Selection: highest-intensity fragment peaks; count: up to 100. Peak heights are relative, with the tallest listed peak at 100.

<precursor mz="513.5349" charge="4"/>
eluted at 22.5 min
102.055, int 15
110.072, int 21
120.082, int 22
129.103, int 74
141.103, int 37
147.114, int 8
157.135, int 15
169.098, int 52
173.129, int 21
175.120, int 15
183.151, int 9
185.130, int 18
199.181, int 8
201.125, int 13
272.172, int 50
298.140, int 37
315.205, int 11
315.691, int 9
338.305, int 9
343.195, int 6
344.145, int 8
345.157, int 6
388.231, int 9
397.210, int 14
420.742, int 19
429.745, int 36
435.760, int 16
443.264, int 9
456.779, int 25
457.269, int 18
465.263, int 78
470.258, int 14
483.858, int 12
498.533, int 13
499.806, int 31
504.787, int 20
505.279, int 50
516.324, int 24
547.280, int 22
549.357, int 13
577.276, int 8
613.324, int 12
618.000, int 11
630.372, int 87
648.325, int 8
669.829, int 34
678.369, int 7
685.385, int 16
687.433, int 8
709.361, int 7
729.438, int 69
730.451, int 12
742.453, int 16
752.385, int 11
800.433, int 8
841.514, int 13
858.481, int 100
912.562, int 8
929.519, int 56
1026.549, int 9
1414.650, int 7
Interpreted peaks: {"y1+ +R": 175.120, "y3+ +NV": 388.231, "y4+ +K": 516.324, "y5+ +N": 630.372, "y5++": 315.691, "y6+ +V": 729.438, "y7+ +E": 858.481, "y7++": 429.745, "y8+ +A": 929.519, "y8++": 465.263, "y14+++": 547.280, "y16+++ +VI": 618.000, "b5+": 549.357, "y7-H2O++": 420.742, "y9-H2O++": 504.787, "y9-NH3++": 505.279, "y12-NH3++": 669.829, "b3-H2O++": 141.103, "internal PA": 169.098, "internal PAE": 298.140, "internal PAEV": 397.210, "imm(E)": 102.055, "imm(H)": 110.072, "imm(F)": 120.082}
Interpretation: AKVIHFDVDPAEVNKNVR
Confidence: 98%
Next best: n/a
Mods: none
Calculated mass: 2050.0960 Da
Error: +7.1 ppm
Explained intensity: 61%
Bond coverage: 10 of 17
Taxon: Acididesulfobacillus acetoxydans
Order not shown by the fragments: A1-K2, V3-I4, F6-P10, N16-V17

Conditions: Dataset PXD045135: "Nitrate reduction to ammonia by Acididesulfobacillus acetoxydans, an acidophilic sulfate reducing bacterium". The origin of the sample is Acididesulfobacillus acetoxydans. The sample: strain: DSM 29876; material: cells; medium: anoxic basal medium with glycerol and yeast extract; time: mid-exponential phase; treatment: sulfate as electron acceptor (20 mM sulfate). Protease for the digest: trypsin. The instrument was Orbitrap Exploris 480, and the fragmentation method was HCD.